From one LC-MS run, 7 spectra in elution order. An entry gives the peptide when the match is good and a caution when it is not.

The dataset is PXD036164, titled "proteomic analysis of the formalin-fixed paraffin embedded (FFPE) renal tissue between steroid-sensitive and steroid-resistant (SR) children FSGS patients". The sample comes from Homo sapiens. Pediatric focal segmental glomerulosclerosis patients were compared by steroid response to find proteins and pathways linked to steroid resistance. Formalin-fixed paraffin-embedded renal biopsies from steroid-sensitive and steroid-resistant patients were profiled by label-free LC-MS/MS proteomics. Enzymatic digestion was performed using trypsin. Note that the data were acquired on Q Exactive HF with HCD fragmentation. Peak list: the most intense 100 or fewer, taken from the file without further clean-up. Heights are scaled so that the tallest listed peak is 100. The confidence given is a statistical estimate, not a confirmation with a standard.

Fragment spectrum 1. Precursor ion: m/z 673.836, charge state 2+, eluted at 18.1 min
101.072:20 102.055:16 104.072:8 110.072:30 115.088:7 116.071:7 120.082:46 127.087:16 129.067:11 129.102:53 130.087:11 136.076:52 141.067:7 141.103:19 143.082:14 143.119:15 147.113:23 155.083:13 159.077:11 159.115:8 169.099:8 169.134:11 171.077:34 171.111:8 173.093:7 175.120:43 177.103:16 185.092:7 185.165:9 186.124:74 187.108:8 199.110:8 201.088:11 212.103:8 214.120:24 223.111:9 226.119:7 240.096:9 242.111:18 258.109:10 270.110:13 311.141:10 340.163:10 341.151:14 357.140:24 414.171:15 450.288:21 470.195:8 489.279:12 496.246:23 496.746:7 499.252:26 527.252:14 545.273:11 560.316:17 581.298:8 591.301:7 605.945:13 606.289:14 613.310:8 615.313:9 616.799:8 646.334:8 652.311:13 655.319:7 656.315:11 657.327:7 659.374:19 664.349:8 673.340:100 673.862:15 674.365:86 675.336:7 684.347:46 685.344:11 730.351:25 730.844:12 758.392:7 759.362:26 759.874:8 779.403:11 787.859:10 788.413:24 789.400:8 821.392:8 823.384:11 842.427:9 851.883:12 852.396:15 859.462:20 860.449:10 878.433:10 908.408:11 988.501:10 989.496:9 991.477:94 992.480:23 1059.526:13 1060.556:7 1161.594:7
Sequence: unknown

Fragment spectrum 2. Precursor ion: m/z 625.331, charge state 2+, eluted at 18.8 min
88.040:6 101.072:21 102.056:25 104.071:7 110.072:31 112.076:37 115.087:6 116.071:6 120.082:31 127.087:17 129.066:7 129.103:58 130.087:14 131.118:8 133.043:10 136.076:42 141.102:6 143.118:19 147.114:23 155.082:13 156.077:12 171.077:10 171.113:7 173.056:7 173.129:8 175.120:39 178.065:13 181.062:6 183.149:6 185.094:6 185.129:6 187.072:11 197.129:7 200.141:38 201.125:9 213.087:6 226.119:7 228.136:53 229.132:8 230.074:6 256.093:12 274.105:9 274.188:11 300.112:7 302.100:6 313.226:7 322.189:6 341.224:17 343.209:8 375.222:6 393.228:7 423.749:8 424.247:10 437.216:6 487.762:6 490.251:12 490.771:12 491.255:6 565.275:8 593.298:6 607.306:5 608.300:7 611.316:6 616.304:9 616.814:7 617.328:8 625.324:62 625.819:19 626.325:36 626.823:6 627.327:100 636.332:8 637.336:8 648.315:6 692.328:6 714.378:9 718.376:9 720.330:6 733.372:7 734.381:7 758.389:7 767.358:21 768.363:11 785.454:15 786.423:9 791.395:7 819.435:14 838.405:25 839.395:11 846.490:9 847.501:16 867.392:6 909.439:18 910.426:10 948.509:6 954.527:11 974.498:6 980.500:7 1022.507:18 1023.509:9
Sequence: K[Formyl]ALAAGGYDVEK (very likely, 90%)
Modifications: formylation on K1 | Formula: C55H88N14O19 | Residues the ladder does not order: K1-A2, G6-Y8
Fragment assignments:
88.040,immonium D
102.056,immonium E
129.103,a1
130.087,y1-NH3
136.076,immonium Y
147.114,y1
200.141,a2
228.136,b2
313.226,a3
341.224,b3
375.222,y3
487.762,b10++
490.251,y4
491.255,y4 isotope
616.814,precursor-NH3++
625.324,precursor++
692.328,y6-H2O
767.358,y7
768.363,y7 isotope
838.405,y8
909.439,y9
974.498,b10
1022.507,y10
1023.509,y10 isotope

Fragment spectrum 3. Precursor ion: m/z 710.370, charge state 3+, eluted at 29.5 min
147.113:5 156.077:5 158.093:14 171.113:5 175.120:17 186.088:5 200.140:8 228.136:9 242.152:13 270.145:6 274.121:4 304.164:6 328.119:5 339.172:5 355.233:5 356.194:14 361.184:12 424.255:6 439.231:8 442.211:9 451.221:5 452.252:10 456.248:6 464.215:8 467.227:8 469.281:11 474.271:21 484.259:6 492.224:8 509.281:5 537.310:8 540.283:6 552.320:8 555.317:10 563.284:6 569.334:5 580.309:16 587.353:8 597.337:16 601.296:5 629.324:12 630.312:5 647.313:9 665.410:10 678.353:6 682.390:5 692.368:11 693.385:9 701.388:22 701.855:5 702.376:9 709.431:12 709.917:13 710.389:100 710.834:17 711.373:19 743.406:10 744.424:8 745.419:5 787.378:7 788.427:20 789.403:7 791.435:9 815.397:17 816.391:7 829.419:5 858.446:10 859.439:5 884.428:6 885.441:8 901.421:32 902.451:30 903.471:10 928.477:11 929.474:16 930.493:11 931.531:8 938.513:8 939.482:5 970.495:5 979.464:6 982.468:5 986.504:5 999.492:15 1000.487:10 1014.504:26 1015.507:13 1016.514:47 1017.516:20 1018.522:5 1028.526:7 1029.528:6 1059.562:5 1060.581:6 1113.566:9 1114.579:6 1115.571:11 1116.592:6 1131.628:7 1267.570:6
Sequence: [Carbamidomethyl]-GATLSHYNIVNNSNILGER (likely, 65%) or GATLSH[Carbamidomethyl]YNIVNNSNILGER (long shot, 5%)
The doubt is over which residue is modified.
Fragment assignments, assuming the first:
158.093,a2
175.120,y1
186.088,b2
304.164,y2
361.184,y3
439.231,int TLSH
442.211,b8-H2O++
451.221,b8++
456.248,y4-H2O
474.271,y4
569.334,y5-H2O
587.353,y5
701.388,y6
787.378,b7
788.427,y7
885.441,y8-NH3
901.421,b8
986.504,a9
999.492,y9-NH3
1000.487,y9-NH3 isotope
1014.504,b9
1015.507,b9 isotope
1016.514,y9
1017.516,y9 isotope
1018.522,y9 2nd isotope
1113.566,b10
1114.579,b10 isotope
1115.571,y10

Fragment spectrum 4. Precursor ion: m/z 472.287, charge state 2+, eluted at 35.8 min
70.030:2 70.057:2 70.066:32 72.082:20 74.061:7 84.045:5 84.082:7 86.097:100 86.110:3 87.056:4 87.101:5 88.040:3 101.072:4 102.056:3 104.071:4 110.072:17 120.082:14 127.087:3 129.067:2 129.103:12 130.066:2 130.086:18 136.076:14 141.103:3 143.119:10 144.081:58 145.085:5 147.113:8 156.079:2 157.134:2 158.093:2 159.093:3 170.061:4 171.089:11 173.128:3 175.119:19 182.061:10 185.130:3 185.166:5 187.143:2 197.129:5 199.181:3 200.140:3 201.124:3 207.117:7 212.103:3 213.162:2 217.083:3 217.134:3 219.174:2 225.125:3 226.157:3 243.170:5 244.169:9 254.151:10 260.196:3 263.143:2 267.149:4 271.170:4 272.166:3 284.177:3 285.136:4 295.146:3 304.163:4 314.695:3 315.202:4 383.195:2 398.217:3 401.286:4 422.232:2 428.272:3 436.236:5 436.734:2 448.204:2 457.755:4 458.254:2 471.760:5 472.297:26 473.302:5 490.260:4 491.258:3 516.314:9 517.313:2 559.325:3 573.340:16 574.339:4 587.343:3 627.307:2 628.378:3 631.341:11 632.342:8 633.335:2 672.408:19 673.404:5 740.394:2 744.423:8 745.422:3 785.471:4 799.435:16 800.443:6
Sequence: GTLVGDILR (likely, 75%) or KALDS[Formyl]ILR (long shot, 10%)
Different peptides fit this precursor.
Fragment assignments, assuming the first:
72.082,immonium V
74.061,immonium T
86.097,immonium L/I
87.101,immonium L/I isotope
88.040,immonium D
158.093,y1-NH3
175.119,y1
244.169,a3
254.151,b3-H2O
272.166,b3
401.286,y3
516.314,y4
517.313,y4 isotope
573.340,y5
574.339,y5 isotope
672.408,y6

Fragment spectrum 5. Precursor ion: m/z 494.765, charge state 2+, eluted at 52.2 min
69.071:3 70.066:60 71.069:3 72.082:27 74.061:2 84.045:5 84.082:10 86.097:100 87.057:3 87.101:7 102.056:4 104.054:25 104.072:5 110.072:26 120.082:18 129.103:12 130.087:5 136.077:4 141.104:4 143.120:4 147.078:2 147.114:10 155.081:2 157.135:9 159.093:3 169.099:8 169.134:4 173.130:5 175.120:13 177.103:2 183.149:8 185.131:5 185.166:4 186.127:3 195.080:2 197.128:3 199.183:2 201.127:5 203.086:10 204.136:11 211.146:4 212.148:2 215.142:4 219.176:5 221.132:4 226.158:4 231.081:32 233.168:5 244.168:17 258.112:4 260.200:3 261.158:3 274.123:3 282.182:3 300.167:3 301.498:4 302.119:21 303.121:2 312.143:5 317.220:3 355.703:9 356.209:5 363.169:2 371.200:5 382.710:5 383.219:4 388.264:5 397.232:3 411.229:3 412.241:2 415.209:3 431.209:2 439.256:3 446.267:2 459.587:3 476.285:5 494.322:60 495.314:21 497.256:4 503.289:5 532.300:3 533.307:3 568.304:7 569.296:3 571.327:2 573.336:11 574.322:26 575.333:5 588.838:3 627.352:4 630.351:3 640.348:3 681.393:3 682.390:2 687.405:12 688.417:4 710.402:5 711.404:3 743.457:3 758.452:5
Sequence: [Formyl]-AMAIADALGK (very likely, 85%)
Modifications: formylation on the N-terminus | Formula: C42H73N11O14S | Residues the ladder does not order: A1-M2
Fragment assignments:
84.082,immonium K-NH3
86.097,immonium L/I
87.101,immonium L/I isotope
104.054,immonium M
129.103,y1-H2O
130.087,y1-NH3
147.114,y1
186.127,y2-H2O
203.086,a2
204.136,y2
231.081,b2
258.112,int ADA
274.123,a3
302.119,b3
303.121,b3 isotope
317.220,y3
388.264,y4
415.209,b4
503.289,y5
574.322,y6
687.405,y7
758.452,y8

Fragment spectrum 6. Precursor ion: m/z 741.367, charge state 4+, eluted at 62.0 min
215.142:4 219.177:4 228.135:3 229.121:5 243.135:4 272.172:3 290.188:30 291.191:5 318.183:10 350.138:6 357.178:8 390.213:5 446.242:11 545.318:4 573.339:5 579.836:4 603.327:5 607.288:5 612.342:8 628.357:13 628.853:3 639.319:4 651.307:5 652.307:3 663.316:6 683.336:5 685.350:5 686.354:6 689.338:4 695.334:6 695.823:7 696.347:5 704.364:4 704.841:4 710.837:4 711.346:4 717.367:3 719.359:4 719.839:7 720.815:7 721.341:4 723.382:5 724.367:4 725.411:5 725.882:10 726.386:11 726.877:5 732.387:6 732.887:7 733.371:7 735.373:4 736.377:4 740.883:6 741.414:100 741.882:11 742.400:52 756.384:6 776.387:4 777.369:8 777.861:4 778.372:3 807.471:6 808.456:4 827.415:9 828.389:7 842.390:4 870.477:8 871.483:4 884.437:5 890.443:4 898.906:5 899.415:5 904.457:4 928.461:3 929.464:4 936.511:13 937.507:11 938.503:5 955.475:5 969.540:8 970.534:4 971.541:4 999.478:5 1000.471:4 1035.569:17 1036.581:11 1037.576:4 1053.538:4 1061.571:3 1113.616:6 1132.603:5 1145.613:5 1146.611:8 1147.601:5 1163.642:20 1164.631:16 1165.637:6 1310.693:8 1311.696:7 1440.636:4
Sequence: VEQIAAIAQELNELDYYDSH[Carbamidomethyl]NVNTR (long shot, 35%)
Fragment assignments:
229.121,b2
357.178,b3
390.213,y3
603.327,y5
612.342,b6
663.316,y10++
720.815,y11++
725.411,b7
777.369,y12++
884.437,y7
898.906,y14++
899.415,y14++ isotope
999.478,y8
1035.569,b10-H2O
1036.581,b10-H2O isotope
1037.576,b10-H2O 2nd isotope
1053.538,b10
1440.636,y11

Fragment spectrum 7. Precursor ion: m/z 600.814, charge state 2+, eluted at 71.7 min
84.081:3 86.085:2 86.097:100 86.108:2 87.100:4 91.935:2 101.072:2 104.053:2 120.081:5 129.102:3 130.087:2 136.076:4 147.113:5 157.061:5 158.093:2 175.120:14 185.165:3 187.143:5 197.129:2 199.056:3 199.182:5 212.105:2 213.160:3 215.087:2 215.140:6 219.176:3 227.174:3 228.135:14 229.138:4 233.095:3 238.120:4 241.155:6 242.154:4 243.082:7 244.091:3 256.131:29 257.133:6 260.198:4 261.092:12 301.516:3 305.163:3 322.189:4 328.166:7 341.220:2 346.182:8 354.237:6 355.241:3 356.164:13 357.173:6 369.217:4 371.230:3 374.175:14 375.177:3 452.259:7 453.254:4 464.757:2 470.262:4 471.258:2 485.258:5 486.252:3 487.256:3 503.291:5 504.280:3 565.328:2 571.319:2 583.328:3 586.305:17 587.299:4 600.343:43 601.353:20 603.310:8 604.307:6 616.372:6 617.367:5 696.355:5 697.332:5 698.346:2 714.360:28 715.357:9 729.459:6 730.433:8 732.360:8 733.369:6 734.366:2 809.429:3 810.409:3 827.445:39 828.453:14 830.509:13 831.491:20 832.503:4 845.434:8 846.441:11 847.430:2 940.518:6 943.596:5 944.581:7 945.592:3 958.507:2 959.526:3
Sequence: [Formyl]-MTILQTYFR (very likely, 85%)
Modifications: formylation on the N-terminus | Formula: C55H85N13O15S | Residues the ladder does not order: M1-T2
Fragment assignments:
86.097,immonium L/I
87.100,immonium L/I isotope
101.072,immonium Q
104.053,immonium M
120.081,immonium F
136.076,immonium Y
158.093,y1-NH3
175.120,y1
187.143,int TI-CO
197.129,int TI-H2O
199.182,int IL-CO
215.140,int TI
227.174,int IL
233.095,a2
243.082,b2-H2O
261.092,b2
305.163,y2-NH3
322.189,y2
346.182,a3
356.164,b3-H2O
374.175,b3
375.177,b3 isotope
485.258,y3
487.256,b4
586.305,y4
696.355,y5-H2O
697.332,y5-NH3
698.346,b6-H2O
714.360,y5
715.357,y5 isotope
809.429,y6-H2O
810.409,y6-NH3
827.445,y6
828.453,y6 isotope
940.518,y7